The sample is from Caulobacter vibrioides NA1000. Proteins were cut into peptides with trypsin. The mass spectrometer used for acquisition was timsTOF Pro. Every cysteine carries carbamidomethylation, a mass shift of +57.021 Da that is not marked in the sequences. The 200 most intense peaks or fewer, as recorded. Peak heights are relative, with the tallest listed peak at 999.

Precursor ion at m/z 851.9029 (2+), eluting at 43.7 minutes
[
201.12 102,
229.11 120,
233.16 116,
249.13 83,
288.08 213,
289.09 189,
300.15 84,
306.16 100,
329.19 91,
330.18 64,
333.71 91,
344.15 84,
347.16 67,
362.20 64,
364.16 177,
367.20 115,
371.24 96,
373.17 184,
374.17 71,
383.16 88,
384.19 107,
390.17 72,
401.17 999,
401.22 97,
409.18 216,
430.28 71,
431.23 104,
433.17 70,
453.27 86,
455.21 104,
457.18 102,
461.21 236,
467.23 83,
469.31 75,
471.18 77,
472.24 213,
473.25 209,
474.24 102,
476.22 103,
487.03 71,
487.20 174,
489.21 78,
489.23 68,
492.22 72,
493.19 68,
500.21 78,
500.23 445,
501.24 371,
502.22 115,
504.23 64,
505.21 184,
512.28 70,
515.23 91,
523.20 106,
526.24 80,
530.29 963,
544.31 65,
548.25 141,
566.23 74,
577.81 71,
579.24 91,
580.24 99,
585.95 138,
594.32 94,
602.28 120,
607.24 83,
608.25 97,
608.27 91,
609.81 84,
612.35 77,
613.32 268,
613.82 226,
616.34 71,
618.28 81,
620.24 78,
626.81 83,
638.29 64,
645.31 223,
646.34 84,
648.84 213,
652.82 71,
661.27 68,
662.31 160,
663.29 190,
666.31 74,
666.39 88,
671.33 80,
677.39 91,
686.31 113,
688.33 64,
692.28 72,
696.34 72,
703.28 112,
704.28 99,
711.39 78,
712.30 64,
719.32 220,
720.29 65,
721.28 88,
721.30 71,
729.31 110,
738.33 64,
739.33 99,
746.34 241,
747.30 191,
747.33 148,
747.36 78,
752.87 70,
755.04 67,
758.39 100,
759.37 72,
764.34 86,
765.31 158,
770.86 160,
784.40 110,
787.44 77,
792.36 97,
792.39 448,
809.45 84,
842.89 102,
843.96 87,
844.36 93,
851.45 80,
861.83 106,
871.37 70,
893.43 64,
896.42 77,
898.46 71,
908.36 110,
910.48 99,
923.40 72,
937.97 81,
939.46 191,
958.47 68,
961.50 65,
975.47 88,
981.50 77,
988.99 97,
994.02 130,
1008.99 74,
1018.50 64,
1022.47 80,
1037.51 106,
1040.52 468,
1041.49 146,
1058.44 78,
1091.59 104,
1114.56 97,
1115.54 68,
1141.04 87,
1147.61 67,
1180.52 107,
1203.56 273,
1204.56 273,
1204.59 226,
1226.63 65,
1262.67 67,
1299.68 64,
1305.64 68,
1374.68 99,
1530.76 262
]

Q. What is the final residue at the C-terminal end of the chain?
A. K, that is, lysine.

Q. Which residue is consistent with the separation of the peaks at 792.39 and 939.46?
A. Between the peaks lies a gap of 147.07, matching phenylalanine (F), for which the residue mass is 147.07.

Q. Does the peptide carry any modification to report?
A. No, there is none to report.

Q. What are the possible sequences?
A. GDDLVYTFFDPASQK
Chance of being right: 0.99

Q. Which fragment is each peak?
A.
- b3, 288.08
- int(DDL), 344.15
- y3, 362.20
- b4-H2O, 383.16
- int(PASQ), 384.19
- b4, 401.17
- a5, 472.24
- b5, 500.23
- y5-H2O, 512.28
- y5, 530.29
- y10++, 602.28
- y6, 645.31
- b6, 663.29
- b7-H2O, 746.34
- b7, 764.34
- y7, 792.39
- p-H2O++, 842.89
- y8, 939.46
- y9-H2O, 1022.47
- y9, 1040.52
- y10, 1203.56
- y10 isotope, 1204.56
- y13, 1530.76

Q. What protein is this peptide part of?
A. Acylamino-acid-releasing enzyme (CCNA_01100, A0A0H3C6H0), residues 299 to 313.